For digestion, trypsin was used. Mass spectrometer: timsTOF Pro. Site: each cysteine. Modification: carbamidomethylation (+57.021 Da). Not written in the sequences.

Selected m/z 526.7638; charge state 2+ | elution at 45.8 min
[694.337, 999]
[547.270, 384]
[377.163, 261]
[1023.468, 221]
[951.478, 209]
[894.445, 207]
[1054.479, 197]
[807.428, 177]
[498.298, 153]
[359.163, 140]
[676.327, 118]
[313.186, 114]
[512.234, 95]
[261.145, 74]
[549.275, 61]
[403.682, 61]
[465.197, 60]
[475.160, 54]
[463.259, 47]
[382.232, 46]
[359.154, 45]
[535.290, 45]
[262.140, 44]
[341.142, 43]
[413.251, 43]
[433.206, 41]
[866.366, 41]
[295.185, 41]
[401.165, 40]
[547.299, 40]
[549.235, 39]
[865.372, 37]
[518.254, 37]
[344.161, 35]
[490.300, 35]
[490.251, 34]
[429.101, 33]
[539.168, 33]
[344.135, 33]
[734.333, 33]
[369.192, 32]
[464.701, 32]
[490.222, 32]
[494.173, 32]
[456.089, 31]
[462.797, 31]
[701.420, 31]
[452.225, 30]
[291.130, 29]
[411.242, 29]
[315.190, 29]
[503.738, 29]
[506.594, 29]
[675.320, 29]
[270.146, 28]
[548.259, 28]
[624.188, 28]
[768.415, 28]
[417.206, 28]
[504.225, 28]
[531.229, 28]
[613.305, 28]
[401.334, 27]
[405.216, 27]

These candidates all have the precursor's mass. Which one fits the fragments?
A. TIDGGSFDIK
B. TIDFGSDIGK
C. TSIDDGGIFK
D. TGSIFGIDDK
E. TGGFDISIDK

Answer D: TGSIFGIDDK.

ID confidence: 99%
Interpreted peaks: 694.34 -> y6, 547.27 -> y5, 377.16 -> y3, 951.48 -> y9, 894.45 -> y8, 807.43 -> y7, 676.33 -> y6-H2O, 359.15 -> y3-H2O, 262.14 -> y2, 433.21 -> internal FGID, 401.17 -> internal GIDD, 518.25 -> precursor-NH3(2+), 490.25 -> y4